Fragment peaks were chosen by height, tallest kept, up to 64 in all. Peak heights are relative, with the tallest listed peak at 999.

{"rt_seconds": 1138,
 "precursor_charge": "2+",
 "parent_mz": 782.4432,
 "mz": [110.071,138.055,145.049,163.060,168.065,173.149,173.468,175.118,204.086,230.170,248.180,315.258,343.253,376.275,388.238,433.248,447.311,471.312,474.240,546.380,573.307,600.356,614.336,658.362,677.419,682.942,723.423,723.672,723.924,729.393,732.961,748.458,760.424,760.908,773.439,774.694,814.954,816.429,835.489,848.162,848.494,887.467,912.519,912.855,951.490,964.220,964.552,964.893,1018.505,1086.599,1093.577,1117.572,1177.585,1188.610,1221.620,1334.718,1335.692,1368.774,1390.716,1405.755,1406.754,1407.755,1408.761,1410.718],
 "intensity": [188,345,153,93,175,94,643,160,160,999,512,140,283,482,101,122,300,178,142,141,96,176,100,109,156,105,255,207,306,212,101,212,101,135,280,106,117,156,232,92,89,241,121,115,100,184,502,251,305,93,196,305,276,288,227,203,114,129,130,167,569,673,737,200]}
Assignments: 376.275 [y1]; 447.311 [y2]; 546.380 [y3]; 677.419 [y4]; 748.458 [y5]; 835.489 [y6]; 1093.577 [y8]; 343.253 [b1]; 471.312 [b2]; 600.356 [b3]; 729.393 [b4]; 816.429 [b5]; 887.467 [b6]; 1018.505 [b7]; 1117.572 [b8]; 1188.610 [b9]; 315.258 [a1]; 773.439 [precursor-H2O(2+)]; 230.170 [intact tag]
Match: [TMT6plex]-LQEESAMVAK[TMT6plex] [confident]
Mods: a TMT 6/10/11-plex tag on the N-terminus and a TMT 6/10/11-plex tag on K10 | Chemical formula: C62[13C]8H120N14[15N]2O21S | Monoisotopic mass: 1562.8744 Da | Precursor mass error: -1.6 ppm | Intensity explained: 35% | Cleavages seen: 9 of 9 | Source protein: Dynein heavy chain, cytoplasmic (CTHT_0038920, G0S3U5) | Protein positions: 1383-1392 | Taxon: Chaetomium thermophilum | Measured neutral mass: 1562.872 Da

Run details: Species: Thermochaetoides thermophila. Sample details: strain: CGMCC 3.17990; material: mycelium; medium: CCM medium; time: 3 days growth; temperature: 30, 50 and 55 °C mixed in one TMT set; fraction: 13. Digestion of the proteins employed trypsin. Recorded with HCD fragmentation (instrument: Q Exactive Plus).